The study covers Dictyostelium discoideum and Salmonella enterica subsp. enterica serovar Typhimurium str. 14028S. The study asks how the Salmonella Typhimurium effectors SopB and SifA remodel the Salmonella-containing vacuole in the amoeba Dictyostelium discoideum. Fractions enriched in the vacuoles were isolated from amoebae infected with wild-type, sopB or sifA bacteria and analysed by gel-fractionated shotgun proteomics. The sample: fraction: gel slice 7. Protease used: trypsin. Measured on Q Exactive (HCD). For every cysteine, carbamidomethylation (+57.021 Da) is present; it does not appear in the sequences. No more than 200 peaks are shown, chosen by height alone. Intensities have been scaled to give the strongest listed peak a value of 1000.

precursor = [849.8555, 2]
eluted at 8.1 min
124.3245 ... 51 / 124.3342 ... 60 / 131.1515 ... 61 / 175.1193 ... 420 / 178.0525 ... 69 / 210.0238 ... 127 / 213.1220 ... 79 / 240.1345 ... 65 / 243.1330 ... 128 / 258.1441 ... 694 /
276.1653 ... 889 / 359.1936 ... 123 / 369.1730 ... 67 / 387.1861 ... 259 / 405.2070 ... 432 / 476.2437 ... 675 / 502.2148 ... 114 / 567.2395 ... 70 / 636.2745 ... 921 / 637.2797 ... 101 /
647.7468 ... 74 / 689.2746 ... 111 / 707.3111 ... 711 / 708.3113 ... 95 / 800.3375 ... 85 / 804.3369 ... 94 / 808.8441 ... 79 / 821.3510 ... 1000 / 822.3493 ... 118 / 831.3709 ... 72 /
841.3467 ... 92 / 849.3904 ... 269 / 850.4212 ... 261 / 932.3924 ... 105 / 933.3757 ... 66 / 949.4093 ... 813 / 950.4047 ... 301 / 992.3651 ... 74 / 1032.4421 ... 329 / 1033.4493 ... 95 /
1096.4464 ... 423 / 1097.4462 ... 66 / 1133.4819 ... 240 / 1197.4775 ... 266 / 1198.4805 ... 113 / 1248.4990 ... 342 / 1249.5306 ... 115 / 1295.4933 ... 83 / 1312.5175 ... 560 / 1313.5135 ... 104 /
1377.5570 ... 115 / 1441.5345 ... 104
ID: SGLEDTM(ox)QNACAETR - 99%
Elemental formula: C64H107N21O29S2
Mass error: -1.2 ppm
Cleavages seen: 12 of 14
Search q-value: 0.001
From protein: Glutamate dehydrogenase, mitochondrial (gluD, Q54KB7)
Position in protein: 454-468
Organism: Dictyostelium discoideum
Observed mass: 1697.696 Da
Residues the ladder does not order: S1-L3
Annotation: y1 (175.12), b3-18 (240.13), internal-LE (243.13), b3 (258.14), y2 (276.17), a4 (359.19), b4-18 (369.17), b4 (387.19), y3 (405.21), y4 (476.24), b5 (502.21), y5 (636.27), y5 13C (637.28), y6 (707.31), y6 13C (708.31), y7 (821.35), y7 13C (822.35), parent-17^2+ (841.35), y8-17 (932.39), y8 (949.41), y8 13C (950.40), y9-64 (1032.44), y9-64 13C (1033.45), y9 (1096.45), y9 13C (1097.45), y11-17 (1295.49), y11 (1312.52), y11 13C (1313.51), y12-64 (1377.56)